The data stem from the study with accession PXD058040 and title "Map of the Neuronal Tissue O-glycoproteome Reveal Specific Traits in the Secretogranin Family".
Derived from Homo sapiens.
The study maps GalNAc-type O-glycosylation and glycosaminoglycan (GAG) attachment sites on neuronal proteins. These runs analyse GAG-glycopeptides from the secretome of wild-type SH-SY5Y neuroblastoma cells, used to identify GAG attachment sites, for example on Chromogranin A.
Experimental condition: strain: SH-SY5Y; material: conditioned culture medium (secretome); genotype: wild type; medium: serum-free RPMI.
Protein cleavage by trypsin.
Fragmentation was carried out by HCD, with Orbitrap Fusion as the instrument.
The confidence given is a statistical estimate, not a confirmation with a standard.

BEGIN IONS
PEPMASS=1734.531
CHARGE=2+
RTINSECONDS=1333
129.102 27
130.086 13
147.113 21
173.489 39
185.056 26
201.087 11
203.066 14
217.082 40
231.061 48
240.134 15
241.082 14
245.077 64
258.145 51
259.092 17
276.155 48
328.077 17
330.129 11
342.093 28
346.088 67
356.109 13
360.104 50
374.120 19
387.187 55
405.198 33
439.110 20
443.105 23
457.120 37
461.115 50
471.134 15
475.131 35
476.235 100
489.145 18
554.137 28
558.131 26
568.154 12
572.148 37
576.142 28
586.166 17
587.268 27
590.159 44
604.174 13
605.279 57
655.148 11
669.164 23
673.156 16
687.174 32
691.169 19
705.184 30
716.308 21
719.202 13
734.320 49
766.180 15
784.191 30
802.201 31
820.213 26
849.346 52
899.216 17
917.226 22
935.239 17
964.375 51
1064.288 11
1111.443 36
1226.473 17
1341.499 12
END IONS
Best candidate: DEDDDDDDEEDDDEDDDDDDFDDEEAEEK - firm
Modifications: none; Elemental formula: C130H174N30O82; Monoisotopic mass: 3467.0368 Da; Intensity explained: 78%; Source protein: Nucleophosmin (NPM1, P06748); Location: 161-189; Precursor neutral mass: 3467.047 Da; Specificity: one end was not made by the enzyme
Interpreted peaks:
129.102 y1-H2O
130.086 y1-NH3
147.113 y1
201.087 internal EA
203.066 internal DD-CO
217.082 a2
231.061 internal DD
241.082 internal EE-H2O
245.077 b2
258.145 y2-H2O
259.092 internal EE
276.155 y2
330.129 internal EEA
342.093 b3-H2O
346.088 internal DDD
356.109 internal DEE-H2O
360.104 b3
374.120 internal DEE
387.187 y3-H2O
405.198 y3
457.120 b4-H2O
461.115 internal DDDD
475.131 b4
476.235 y4
489.145 internal DDEE
572.148 b5-H2O
587.268 y5-H2O
590.159 b5
605.279 y5
687.174 b6-H2O
705.184 b6
716.308 y6-H2O
734.320 y6
802.201 b7-H2O
820.213 b7
849.346 y7
917.226 b8-H2O
935.239 b8
964.375 y8
1064.288 b9
1111.443 y9
1226.473 y10
1341.499 y11